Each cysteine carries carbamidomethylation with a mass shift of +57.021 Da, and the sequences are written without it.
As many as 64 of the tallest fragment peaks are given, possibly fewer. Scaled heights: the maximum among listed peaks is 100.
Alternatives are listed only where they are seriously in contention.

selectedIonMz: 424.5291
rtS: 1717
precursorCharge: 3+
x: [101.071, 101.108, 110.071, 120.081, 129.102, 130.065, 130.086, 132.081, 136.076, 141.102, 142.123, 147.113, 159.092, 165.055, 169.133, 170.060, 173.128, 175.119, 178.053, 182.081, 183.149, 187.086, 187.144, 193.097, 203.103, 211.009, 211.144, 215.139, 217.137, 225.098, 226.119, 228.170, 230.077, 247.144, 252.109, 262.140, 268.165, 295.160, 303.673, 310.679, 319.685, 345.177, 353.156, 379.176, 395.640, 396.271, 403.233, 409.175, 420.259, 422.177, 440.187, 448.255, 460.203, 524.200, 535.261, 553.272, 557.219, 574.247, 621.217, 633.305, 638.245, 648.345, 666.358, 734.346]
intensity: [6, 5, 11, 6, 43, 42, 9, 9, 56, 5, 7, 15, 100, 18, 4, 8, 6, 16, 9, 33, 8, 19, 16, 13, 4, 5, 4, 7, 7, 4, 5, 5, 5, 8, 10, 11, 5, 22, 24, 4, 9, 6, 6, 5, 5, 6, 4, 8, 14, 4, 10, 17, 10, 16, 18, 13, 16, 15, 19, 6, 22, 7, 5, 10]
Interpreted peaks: 147.113 y1 | 262.140 y2 | 409.175 y3 | 524.200 y4 | 638.245 y5 | 228.170 b2 | 448.255 b4 | 129.102 y1-18 | 130.086 y1-17 | 345.177 y3-64 | 460.203 y4-64 | 574.247 y5-64 | 621.217 y5-17 | 211.144 b2-17 | 268.165 b3-17 | 101.108 a1 | 420.259 a4 | 136.076 immonium Y | 159.092 immonium W
Proposed peptides:
#1 KVGYWNDM[Oxidation]DK | 0.99
Modifications: oxidation on M8; Chemical formula: C56H82N14O18S; Intensity explained: 45%; Bond coverage: 7 of 9; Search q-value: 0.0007; Precursor neutral mass: 1270.565 Da; Order not shown by the fragments: K1-V2, G3-Y4

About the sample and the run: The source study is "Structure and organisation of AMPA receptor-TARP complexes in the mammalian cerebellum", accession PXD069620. Organism(s): Sus scrofa domesticus. Sample details: material: cerebellar synaptosome AMPA receptor complexes; treatment: GluA4 nanobody (Nb74) pull-down. The digest was prepared with trypsin. How were the spectra acquired? On Q Exactive Plus, using HCD.